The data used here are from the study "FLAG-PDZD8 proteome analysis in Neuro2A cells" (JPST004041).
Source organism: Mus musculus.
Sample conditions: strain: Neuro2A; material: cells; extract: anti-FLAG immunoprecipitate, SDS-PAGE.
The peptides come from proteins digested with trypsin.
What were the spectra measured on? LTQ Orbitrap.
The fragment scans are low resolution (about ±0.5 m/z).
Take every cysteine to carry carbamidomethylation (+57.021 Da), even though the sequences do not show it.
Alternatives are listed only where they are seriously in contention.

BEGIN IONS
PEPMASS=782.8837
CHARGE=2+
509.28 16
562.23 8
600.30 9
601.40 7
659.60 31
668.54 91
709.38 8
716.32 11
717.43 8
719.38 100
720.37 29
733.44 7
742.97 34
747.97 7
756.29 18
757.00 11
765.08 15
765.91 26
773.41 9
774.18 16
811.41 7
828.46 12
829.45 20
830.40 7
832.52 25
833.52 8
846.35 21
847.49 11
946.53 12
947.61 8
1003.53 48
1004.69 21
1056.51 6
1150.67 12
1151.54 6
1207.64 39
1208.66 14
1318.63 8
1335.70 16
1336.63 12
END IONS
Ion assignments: y4 = 509.28; b5 = 562.23; y12^2+ = 668.54; b7-NH3 = 716.32; y6 = 719.38; y6 iso1 = 720.37; b7 = 733.44; parent-H2O^2+ = 774.18; b8-H2O = 828.46; b8-NH3 = 829.45; b8-NH3 iso1 = 830.40; y7 = 832.52; y7 iso1 = 833.52; b8 = 846.35; b8 iso1 = 847.49; y8 = 946.53; y8 iso1 = 947.61; y9 = 1003.53; y9 iso1 = 1004.69; b10 = 1056.51; y10 = 1150.67; y10 iso1 = 1151.54; y11 = 1207.64; y11 iso1 = 1208.66; y12-NH3 = 1318.63; y12 = 1335.70; y12 iso1 = 1336.63
Potential peptides:
* TQQGFGNLPICMAK (confidence 0.99)
Mods: only the fixed ones | Calculated mass: 1563.7538 Da | Error: -0.6 ppm | Explained intensity: 75% | Backbone bonds with an ion: 8 of 13 | Cleavage: one end was not made by the enzyme